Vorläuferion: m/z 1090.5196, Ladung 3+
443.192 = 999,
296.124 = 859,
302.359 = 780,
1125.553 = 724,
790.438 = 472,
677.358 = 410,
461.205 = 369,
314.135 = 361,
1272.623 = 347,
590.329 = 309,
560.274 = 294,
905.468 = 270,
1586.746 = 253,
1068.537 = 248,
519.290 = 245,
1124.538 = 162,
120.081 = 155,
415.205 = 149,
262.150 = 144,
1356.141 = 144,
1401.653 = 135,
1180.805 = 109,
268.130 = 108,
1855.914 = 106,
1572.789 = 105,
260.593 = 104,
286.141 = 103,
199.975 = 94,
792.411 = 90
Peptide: [+27.9949]-SPTFVGDLTMAHEGIVGGAEFGYDISAGSISR (40%)
Ions assigned:
443.19 b4-H2O
296.12 b3-H2O
1125.55 y11
790.44 y8
677.36 y7
461.21 b4
314.14 b3
1272.62 y12
590.33 y6
560.27 b5
905.47 y9
1586.75 y16
1068.54 y10
519.29 y5
120.08 immonium F
262.15 y2
1401.65 y13
1855.91 y19
286.14 a3

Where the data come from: The sample comes from Saccharomyces cerevisiae. Recorded for this sample: material: isolated mitochondria; extract: digitonin-solubilised protein complexes, blue native gel slice; fraction: gel slice 113. Enzyme used for proteolysis: trypsin. Instrument used: Orbitrap Exploris 480.